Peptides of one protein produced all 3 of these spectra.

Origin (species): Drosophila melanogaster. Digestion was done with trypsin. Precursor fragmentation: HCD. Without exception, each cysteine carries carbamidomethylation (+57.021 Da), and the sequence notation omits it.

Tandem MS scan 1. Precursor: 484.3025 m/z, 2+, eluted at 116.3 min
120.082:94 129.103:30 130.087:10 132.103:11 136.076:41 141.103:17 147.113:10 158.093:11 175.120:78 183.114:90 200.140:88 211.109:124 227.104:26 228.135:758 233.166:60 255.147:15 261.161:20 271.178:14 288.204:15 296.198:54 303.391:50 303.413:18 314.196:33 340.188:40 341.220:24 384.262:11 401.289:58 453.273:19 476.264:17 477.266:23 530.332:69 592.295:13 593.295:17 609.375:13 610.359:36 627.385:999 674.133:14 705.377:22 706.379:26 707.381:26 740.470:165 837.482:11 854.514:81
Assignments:
175.120	y(1) +R
288.204	y(2) +I
401.289	y(3) +L
530.332	y(4) +E
627.385	y(5) +P
314.196	y(5)++
740.470	y(6) +I
854.514	y(7) +N
228.135	b(2) +LN
341.220	b(3) +I
158.093	y(1)-NH3
271.178	y(2)-NH3
384.262	y(3)-NH3
609.375	y(5)-H2O
610.359	y(5)-NH3
837.482	y(7)-NH3
211.109	b(2)-NH3
200.140	a(2)
227.104	int. PE
340.188	int. IPE
453.273	int. IPEL
Peptide matches: {"LNIPELIR": "confident"}

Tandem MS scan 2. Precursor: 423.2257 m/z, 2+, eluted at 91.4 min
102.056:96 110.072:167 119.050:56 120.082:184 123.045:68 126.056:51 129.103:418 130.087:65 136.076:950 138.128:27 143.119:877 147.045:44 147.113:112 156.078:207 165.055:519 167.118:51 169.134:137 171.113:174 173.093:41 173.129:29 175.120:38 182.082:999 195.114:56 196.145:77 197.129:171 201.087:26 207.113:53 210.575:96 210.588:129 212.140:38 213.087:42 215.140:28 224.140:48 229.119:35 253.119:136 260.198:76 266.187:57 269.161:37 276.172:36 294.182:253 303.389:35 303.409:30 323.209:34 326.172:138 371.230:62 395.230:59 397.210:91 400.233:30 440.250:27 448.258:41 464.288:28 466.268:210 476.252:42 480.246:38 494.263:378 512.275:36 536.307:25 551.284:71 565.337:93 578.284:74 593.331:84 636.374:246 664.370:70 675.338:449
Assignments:
182.082	y(1) +Y
253.119	y(2) +A
578.284	y(5) +PVE
675.338	y(6) +P
171.113	b(2) +GL
464.288	b(5) +PPV
593.331	b(6) +E
664.370	b(7) +A
143.119	a(2)
565.337	a(6)
636.374	a(7)
167.118	int. PP-CO
169.134	int. PV-CO
173.093	int. EA-CO
195.114	int. PP
197.129	int. PV
201.087	int. EA
229.119	int. VE
294.182	int. PPV
326.172	int. PVE
397.210	int. PVEA
494.263	int. PPVEA
102.056	imm E
136.076	imm Y
Peptide matches: {"GLPPVEAY": "fairly confident"}

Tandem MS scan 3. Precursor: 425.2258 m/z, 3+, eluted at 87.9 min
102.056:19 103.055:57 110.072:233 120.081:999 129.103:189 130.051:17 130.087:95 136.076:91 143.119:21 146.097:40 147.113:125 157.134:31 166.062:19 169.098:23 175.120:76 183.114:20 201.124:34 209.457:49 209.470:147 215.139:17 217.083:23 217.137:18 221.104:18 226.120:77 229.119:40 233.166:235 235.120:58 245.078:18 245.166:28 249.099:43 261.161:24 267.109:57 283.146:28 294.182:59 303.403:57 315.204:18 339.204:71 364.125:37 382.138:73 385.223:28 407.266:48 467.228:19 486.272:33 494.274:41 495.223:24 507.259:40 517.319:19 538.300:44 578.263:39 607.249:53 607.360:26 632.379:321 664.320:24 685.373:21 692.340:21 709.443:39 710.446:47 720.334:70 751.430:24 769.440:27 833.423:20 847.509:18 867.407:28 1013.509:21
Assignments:
147.113	y(1) +K
294.182	y(2) +F
407.266	y(3) +L
632.379	y(5) +PQ
769.440	y(6) +H
385.223	y(6)++
1013.509	y(8) +DE
507.259	y(8)++
261.161	b(2) +FI
867.407	b(7)
129.103	y(1)-H2O
130.087	y(1)-NH3
517.319	y(4)-H2O
233.166	a(2)
201.124	int. ID-CO
217.083	int. DE-CO
226.120	int. PQ
229.119	int. ID
235.120	int. HP
245.078	int. DE
249.099	int. EH-H2O
267.109	int. EH
339.204	int. PQL
364.125	int. DEH-H2O
382.138	int. DEH
486.272	int. PQLF
495.223	int. IDEH
102.056	imm E
110.072	imm H
120.081	imm F
Peptide matches: {"FIDEHPQLFK": "confident"}

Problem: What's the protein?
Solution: Pyruvate carboxylase (Pcb, Q0E9E2).

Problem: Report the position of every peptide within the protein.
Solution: GLPPVEAY (91-98), LNIPELIR (99-106), FIDEHPQLFK (482-491).

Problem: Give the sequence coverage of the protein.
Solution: Residue count: 26 covered of 1197 total (2%).